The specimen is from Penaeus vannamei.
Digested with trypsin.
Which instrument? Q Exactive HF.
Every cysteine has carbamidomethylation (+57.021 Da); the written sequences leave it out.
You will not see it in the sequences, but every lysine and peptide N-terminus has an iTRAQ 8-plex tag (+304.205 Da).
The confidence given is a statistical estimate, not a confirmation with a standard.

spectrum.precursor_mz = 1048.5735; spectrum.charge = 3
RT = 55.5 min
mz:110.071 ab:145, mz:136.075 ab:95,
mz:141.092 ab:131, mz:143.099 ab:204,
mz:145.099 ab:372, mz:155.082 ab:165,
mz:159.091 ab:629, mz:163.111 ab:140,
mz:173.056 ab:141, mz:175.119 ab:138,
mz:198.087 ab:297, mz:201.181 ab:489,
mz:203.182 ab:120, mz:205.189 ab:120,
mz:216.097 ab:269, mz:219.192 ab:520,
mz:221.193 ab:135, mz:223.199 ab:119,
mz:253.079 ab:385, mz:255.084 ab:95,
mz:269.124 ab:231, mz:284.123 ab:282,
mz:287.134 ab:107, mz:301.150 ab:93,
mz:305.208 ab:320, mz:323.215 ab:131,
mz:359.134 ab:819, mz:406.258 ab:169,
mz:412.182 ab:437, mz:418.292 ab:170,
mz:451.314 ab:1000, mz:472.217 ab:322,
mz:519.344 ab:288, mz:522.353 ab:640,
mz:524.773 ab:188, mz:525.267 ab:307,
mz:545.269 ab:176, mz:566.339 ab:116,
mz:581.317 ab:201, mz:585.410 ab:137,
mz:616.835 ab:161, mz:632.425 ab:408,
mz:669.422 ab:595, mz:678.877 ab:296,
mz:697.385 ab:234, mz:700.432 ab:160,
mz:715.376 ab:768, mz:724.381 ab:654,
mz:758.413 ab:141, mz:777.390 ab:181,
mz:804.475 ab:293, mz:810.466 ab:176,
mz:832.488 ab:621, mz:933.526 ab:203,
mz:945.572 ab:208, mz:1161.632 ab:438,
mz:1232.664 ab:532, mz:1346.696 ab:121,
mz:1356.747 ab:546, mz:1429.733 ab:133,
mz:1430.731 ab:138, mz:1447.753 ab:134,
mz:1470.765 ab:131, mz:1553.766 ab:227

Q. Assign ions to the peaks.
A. 451.314 y1+, 522.353 y2+, 832.488 y4+, 669.422 y3+, 1356.747 y9+, 1232.664 b9+, 1161.632 b8+, 412.182 int. PGEQ, 632.425 b3+, 525.267 int. PGEQL, 678.877 y9++, 804.475 b5+, 519.344 b2+, 284.123 int. PGE, 269.124 int. NPG, 945.572 y5+, 933.526 b6+, 406.258 b1+, 1430.731 b11-NH3+, 1447.753 b11+, 1429.733 b11-H2O+, 1470.765 y10+, 1346.696 b10+, 287.134 int. ANT, 136.075 Imm-Y

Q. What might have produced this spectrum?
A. {"TLLGDEDLANTILNPGEQLYFAK": 0.99}

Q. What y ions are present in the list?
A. y1, y2, y3, y4, y5, y9 and y10.

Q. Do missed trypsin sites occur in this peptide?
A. No.